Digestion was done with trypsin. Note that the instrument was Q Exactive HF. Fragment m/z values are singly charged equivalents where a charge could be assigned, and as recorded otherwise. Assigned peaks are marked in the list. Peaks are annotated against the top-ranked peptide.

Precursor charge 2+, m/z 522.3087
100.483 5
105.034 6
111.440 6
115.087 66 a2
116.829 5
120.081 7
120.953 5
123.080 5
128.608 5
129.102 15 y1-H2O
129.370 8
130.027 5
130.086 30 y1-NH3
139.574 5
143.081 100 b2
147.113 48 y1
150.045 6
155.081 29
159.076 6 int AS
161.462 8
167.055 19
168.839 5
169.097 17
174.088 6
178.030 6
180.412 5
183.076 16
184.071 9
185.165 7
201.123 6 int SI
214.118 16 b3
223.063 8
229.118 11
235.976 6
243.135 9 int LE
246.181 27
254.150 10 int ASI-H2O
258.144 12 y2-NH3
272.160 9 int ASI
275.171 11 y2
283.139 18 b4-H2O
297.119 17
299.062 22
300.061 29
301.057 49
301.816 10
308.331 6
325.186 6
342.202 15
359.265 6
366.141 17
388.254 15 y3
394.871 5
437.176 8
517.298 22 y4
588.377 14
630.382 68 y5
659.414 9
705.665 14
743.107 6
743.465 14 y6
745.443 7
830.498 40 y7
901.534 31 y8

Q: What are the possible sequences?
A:
1) AAASILELQK - 99%

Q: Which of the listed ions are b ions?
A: b2 and b3.

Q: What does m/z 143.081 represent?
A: The peak at m/z 143.081 comes from b2, that is, the first 2 residues (AA), charge 1+.

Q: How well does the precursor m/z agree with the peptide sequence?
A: The expected m/z is 522.3084, making the error +0.6 ppm.

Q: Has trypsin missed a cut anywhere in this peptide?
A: No site was missed.